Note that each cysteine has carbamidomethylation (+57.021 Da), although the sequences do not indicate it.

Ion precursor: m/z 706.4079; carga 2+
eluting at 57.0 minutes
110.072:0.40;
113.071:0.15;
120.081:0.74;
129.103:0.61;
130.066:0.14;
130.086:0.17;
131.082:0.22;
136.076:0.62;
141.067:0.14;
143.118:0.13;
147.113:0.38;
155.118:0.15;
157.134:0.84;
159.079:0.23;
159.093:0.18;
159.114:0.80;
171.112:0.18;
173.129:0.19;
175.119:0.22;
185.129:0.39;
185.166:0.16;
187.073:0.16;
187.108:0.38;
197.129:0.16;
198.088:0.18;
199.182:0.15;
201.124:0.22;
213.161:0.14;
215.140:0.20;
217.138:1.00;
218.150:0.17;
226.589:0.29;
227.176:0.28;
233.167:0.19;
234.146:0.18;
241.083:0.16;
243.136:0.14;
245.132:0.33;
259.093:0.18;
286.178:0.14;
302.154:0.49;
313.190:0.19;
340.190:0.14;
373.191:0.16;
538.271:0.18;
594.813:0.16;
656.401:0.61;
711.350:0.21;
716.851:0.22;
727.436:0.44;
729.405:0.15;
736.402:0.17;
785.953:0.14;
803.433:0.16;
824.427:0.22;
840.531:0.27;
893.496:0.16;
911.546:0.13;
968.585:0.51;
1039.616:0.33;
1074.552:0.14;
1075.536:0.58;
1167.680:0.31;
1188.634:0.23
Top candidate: MLGAAGAIAPEILGK, very high
Elemental formula: C63H110N16O18S; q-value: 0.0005; Order not shown by the fragments: M1-L2, P10-G14
Peak labels: 129.10 y1-H2O, 130.09 y1-NH3, 147.11 y1, 187.11 y2-NH3, 217.14 a2, 245.13 b2, 302.15 b3, 313.19 internal-LGAA, 340.19 internal-PEI, 373.19 b4, 656.40 y6, 727.44 y7, 840.53 y8, 911.55 y9, 968.59 y10, 1039.62 y11, 1167.68 y13

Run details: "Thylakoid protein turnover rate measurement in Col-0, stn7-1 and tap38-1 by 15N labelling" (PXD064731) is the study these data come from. Source organism: Arabidopsis thaliana. Conditions of this sample: strain: Col-0; genotype: wild type; treatment: 15N metabolic labelling. The proteins were cleaved with trypsin. How were the spectra acquired? On Orbitrap Exploris 240, using HCD.